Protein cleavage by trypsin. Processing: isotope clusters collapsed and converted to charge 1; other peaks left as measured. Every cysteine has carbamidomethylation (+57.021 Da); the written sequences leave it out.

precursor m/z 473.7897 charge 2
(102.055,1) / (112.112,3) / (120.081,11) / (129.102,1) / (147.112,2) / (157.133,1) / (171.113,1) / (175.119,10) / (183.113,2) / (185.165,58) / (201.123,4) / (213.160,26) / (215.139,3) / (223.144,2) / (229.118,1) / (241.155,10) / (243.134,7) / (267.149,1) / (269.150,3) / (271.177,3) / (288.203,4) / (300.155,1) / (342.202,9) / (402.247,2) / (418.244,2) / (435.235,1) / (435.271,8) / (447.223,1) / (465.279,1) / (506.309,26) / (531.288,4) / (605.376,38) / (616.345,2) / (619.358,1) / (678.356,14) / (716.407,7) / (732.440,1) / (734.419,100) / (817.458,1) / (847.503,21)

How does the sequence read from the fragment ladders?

For precursor m/z 473.7897 and charge 2+: neutral mass 945.565 Da.

y ladder, starting at 19.018 for water plus a proton, read from the C-terminus:
y1 175.119: +156.101 = R
y2 288.203: +113.084 = L/I
y3 435.271: +147.068 = F
y4 506.309: +71.038 = A
y5 605.376: +99.067 = V
y6 734.419: +129.043 = E
y7 847.503: +113.084 = L/I
MH+ exceeds the last y ion by 99.07, corresponding to V

b ladder from the N-terminus, baseline proton = 1.007:
b2 213.160: +212.153 = a mass that would fit L/I + V
b3 342.202: +129.042 = E

The spectrum matches VLEVAFIR, whose calculated mass is 945.565 Da. The ladders do not distinguish L from I.

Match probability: 0.99
Ions assigned: 102.055 = E immonium, 120.081 = F immonium, 171.113 = int VA, 175.119 = y1, 185.165 = a2, 201.123 = int EV-28, 213.160 = b2, 215.139 = int LE-28, 229.118 = int EV, 243.134 = int LE, 271.177 = y2-17, 288.203 = y2, 300.155 = int EVA, 342.202 = b3, 418.244 = y3-17, 435.271 = y3, 447.223 = int EVAF, 465.279 = precursor-17^2, 506.309 = y4, 605.376 = y5, 716.407 = y6-18, 734.419 = y6, 847.503 = y7